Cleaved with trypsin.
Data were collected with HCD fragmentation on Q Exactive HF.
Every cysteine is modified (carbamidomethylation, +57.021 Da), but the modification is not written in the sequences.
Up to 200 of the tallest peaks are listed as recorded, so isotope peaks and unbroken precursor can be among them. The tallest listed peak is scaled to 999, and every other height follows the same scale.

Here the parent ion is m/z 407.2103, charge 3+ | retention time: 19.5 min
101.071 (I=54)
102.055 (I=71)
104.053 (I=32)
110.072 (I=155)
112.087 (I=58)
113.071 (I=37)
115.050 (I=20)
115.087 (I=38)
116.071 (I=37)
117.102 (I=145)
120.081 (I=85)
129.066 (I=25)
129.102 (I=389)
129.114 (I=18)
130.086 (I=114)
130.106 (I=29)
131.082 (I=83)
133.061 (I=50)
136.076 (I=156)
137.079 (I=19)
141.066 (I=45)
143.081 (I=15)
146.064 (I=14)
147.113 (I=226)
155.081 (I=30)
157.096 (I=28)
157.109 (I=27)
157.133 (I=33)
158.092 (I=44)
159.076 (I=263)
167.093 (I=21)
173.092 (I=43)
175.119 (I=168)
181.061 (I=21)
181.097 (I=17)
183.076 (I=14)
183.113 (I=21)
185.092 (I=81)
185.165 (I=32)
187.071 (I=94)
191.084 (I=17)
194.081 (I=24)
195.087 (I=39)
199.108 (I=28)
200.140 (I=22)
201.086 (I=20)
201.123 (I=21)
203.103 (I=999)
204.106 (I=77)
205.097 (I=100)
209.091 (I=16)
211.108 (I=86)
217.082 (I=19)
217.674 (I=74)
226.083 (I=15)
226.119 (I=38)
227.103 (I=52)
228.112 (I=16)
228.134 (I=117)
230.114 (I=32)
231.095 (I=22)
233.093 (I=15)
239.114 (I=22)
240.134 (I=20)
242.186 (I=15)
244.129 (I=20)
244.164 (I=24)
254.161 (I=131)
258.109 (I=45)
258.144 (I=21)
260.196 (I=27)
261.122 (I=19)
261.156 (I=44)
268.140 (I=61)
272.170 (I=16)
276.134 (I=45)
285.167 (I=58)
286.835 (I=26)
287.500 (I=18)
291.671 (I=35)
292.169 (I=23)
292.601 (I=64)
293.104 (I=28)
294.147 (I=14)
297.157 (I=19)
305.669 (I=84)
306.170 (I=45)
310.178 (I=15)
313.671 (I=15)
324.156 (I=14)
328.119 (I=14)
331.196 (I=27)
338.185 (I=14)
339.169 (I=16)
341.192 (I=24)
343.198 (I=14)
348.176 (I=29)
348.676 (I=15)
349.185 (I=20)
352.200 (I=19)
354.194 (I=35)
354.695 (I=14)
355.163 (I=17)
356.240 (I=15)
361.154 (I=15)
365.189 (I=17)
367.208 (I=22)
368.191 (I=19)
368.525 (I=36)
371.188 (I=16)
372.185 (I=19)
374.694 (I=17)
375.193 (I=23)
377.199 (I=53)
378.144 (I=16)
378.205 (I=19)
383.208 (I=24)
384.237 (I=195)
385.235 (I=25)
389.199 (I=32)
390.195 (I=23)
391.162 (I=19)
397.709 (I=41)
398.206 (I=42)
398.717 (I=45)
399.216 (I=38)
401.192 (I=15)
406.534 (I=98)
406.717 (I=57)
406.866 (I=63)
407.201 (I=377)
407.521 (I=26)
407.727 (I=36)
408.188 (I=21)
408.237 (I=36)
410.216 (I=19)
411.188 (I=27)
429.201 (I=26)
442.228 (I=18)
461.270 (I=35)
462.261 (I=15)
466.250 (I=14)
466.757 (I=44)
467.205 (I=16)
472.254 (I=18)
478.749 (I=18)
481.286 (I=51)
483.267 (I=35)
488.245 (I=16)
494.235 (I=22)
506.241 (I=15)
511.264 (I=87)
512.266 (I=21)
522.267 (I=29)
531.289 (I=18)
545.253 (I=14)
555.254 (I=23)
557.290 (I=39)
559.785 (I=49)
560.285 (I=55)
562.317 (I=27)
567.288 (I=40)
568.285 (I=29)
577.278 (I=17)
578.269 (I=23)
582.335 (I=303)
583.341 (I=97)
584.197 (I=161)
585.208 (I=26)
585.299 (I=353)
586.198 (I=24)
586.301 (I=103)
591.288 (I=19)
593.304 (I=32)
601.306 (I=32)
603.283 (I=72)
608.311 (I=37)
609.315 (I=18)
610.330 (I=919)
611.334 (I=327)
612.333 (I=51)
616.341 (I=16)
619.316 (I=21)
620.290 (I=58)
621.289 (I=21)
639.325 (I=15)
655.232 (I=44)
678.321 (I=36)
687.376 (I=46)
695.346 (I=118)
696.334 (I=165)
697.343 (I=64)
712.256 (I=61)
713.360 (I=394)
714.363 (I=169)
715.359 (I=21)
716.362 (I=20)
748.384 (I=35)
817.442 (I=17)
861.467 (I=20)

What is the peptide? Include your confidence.
TGEALKTEENK (confidence 99%)

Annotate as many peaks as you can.
y1-H2O: 129.102
b2: 159.076
y1: 147.113
y1-NH3: 130.086
y2²⁺: 131.082
imm(E): 102.055
y5: 620.290
y10²⁺ 13C: 560.285
y10²⁺: 559.785
b2-H2O: 141.066
y8²⁺: 466.757
y2: 261.156
y6: 748.384
y1-H2O 13C: 130.106
y3: 390.195
y5 13C: 621.289
y7: 861.467
y2-NH3: 244.129
y3-H2O: 372.185
y6²⁺: 374.694

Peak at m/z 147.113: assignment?
At m/z 147.113 the ion is y1, which denotes the last residue (K), charge 1+.

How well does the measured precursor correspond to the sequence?
The theoretical value, m/z 407.2103, yields a relative error of -0.1 ppm.